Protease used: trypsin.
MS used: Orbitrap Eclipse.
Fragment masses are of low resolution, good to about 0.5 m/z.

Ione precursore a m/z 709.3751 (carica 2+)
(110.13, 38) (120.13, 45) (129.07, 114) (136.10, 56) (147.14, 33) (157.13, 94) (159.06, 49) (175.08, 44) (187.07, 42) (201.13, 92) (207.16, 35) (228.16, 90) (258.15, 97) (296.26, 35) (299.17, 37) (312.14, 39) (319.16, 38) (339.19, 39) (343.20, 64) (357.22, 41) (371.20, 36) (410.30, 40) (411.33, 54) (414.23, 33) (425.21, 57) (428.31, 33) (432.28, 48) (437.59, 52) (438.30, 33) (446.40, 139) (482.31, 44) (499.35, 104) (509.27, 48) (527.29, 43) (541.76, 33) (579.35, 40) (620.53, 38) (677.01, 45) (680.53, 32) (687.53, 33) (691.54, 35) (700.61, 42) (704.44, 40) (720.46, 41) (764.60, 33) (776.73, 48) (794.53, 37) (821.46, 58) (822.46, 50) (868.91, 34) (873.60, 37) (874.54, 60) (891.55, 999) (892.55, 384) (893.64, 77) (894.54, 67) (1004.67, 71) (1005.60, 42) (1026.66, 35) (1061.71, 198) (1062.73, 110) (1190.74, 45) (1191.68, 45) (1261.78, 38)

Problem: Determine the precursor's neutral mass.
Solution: 1416.736 Da. Working: subtract the proton mass 1.00728 from the m/z, then multiply by 2.

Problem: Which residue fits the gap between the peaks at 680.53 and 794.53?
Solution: The gap is 114.00, which matches asparagine (N), residue mass 114.04.

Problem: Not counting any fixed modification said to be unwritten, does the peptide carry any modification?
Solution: No, none to report.

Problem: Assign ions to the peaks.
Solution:
m/z 120.13: imm F
m/z 129.07: a2+
m/z 157.13: b2+
m/z 175.08: y1+
m/z 228.16: b3+
m/z 319.16: y3+
m/z 339.19: b4-H2O+
m/z 357.22: b4+
m/z 414.23: b5+
m/z 432.28: y4+
m/z 446.40: y8++
m/z 499.35: a6+
m/z 509.27: b6-H2O+
m/z 527.29: b6+
m/z 579.35: y5+
m/z 680.53: y6+
m/z 720.46: b8-H2O+
m/z 794.53: y7+
m/z 821.46: b9-H2O+
m/z 873.60: y8-H2O+
m/z 874.54: y8-NH3+
m/z 891.55: y8+
m/z 892.55: y8+ isotope
m/z 1004.67: y9+
m/z 1005.60: y9+ isotope
m/z 1061.71: y10+
m/z 1062.73: y10+ isotope
m/z 1190.74: y11+
m/z 1261.78: y12+

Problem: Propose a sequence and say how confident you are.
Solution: GVAEGLPNTFLGSR
Confidence in the match: 99%

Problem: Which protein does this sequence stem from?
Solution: Na+/H+ exchanger NHE1 (TGME49_259200, S8F167), residues 1076 to 1089.

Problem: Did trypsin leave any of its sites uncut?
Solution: Count: 0.

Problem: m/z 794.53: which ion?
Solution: The peak at m/z 794.53 is the ion y7+, which here means the last 7 residues (NTFLGSR), charge 1+.

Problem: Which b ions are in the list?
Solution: b2, b3, b4, b5 and b6.